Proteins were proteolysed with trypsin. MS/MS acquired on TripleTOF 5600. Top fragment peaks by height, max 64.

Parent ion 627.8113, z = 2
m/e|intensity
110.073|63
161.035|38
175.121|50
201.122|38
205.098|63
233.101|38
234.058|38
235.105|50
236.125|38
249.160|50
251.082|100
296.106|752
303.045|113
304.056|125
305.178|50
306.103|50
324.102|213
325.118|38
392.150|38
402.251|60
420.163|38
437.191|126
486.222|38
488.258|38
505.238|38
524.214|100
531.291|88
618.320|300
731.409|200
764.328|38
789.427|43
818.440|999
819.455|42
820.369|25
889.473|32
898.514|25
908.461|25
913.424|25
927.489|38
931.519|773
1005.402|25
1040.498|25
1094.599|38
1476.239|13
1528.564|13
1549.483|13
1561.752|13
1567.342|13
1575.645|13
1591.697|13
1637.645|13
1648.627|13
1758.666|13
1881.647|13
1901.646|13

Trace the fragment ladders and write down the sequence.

The precursor m/z of 627.8113 at charge 2+ translates to a neutral mass of 1253.608 Da.

y ions read from the C-terminal end; the starting point is water plus a proton (19.018):
y1 175.121: +156.103 = R
y3 402.251: +227.130 = maybe A + R, or L/I + N, or Q + V; order not shown
y4 531.291: +129.040 = E
y5 618.320: +87.029 = S
y6 731.409: +113.089 = L/I
y7 818.440: +87.031 = S
y8 931.519: +113.079 = L/I
y9 1094.599: +163.080 = Y
The gap from the last y ion to the whole peptide (MH+) is 160.02, which corresponds to C(+57.02)

b-ion ladder, read starting at the N-terminus, from a single proton (1.007):
b2 324.102: +323.095 = maybe C(+57.02) + Y; order not shown
b3 437.191: +113.089 = L/I
b4 524.214: +87.023 = S

These steps get as far as C[Carbamidomethyl]YLSLSE{227.130}R, leaving the gaps open. Each L may be isoleucine.

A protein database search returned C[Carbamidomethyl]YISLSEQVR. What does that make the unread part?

227.130 Da is QV, whose residues add up to 227.127.
Peptide mass: 1253.607 Da (calculated).

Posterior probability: 0.99
Explained peaks:
  175.121 y1
  402.251 y3
  531.291 y4
  618.320 y5
  731.409 y6
  818.440 y7
  931.519 y8
  1094.599 y9
  324.102 b2
  437.191 b3
  524.214 b4
  296.106 a2
  201.122 int. IS